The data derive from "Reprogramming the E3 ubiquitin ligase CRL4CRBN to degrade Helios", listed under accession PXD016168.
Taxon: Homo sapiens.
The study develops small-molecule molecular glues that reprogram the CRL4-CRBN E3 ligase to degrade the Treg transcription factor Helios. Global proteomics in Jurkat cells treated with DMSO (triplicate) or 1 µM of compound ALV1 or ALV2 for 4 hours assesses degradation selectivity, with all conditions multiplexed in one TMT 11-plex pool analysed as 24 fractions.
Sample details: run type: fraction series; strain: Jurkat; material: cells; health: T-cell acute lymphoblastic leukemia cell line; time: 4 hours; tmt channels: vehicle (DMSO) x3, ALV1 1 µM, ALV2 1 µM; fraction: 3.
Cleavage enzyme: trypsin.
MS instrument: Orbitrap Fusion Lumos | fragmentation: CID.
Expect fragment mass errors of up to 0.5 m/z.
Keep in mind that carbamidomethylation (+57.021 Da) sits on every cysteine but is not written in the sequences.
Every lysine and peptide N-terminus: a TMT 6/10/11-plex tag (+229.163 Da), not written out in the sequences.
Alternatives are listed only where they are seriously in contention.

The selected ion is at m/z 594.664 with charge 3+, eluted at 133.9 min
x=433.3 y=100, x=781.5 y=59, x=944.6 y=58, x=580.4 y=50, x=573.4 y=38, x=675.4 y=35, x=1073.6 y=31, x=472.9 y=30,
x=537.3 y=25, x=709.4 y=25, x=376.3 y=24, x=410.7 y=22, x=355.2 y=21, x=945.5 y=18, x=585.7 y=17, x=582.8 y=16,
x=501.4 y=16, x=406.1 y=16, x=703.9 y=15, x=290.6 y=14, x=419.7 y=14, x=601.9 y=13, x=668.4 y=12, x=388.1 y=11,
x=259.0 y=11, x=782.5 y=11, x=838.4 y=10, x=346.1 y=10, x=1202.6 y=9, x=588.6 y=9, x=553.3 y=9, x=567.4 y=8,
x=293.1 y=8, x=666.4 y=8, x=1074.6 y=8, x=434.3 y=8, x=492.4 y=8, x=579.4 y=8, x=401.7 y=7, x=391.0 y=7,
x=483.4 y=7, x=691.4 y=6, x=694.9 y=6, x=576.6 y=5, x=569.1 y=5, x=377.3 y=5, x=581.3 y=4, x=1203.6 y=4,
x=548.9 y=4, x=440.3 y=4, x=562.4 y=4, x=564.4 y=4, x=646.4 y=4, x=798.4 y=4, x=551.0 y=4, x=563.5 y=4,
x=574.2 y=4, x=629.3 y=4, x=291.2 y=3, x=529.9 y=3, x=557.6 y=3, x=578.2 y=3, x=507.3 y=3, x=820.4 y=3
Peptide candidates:
1) PIIDLYEEM[+15.9949]GK 99%
Molecular formula: C75[13C]8H134N14[15N]2O24S
Theoretical neutral mass: 1780.9687 Da
Cleavages seen: 9 of 10
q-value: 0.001
Protein: UMP-CMP kinase (CMPK1, P30085)
Residues: 161-171
Organism: Homo sapiens
Neutral mass: 1780.970 Da
Interpreted peaks:
y3(2+)	290.6
y4(2+)	355.2
y1	376.3
y1 M+1	377.3
y5-H2O(2+)	410.7
y5(2+)	419.7
y2	433.3
y2 M+1	434.3
b2	440.3
b6(2+)	472.9
y6(2+)	501.4
b7(2+)	537.3
b3	553.3
y3-H2O	562.4
y3	580.4
y3 M+1	581.3
precursor-H2O(3+)	588.6
b8(2+)	601.9
b9-H2O(2+)	666.4
b4	668.4
b9(2+)	675.4
y4-H2O	691.4
b10-H2O(2+)	694.9
b10(2+)	703.9
y4	709.4
b5	781.5
b5 M+1	782.5
y5-H2O	820.4
y5	838.4
b6	944.6
b6 M+1	945.5
b7	1073.6
b7 M+1	1074.6
b8	1202.6
b8 M+1	1203.6